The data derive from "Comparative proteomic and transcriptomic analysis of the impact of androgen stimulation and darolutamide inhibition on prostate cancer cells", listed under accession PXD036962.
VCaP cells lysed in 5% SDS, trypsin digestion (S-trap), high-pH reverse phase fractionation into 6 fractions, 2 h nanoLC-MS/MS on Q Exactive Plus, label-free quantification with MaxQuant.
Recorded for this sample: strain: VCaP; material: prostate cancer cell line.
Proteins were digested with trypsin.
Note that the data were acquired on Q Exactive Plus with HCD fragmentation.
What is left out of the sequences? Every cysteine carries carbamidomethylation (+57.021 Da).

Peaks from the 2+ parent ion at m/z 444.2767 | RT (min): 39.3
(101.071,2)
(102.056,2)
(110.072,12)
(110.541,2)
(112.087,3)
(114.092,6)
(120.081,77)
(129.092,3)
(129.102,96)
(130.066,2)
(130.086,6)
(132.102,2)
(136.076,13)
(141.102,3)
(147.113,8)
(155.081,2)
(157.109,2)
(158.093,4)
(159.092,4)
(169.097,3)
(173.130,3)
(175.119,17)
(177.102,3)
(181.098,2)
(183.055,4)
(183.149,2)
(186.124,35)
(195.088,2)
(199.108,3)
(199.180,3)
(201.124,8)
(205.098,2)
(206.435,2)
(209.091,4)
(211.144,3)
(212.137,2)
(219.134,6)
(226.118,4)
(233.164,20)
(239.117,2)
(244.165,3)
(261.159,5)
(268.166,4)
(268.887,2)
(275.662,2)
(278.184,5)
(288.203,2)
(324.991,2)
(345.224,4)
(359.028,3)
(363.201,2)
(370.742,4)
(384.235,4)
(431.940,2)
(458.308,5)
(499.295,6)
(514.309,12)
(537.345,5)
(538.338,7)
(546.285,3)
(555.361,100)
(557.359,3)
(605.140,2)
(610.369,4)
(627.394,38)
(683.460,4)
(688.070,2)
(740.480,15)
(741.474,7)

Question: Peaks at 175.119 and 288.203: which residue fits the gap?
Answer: Spacing 113.084 -> leucine or isoleucine (L/I), residue mass 113.084.

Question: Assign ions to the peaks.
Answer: {"175.119": "y1 +R", "288.203": "y2 +I", "345.224": "y3 +G", "458.308": "y4 +L", "555.361": "y5 +P", "278.184": "y5(2+)", "683.460": "y6 +K", "740.480": "y7 +G", "370.742": "y7(2+)", "205.098": "b2 +FG", "157.109": "y1-18", "158.093": "y1-17", "538.338": "y5-17", "177.102": "a2", "268.166": "int PLG", "112.087": "R-17 immonium", "120.081": "F immonium"}

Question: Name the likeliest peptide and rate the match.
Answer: FGKPLGIR
Certainty: very high, 99%
Alternative assignments: -

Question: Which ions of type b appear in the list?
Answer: b2.

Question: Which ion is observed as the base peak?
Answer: The identity of the m/z 555.361 peak is y5: the last 5 residues (PLGIR), charge 1+.

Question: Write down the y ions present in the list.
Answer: y1, y2, y3, y4, y5, y6 and y7.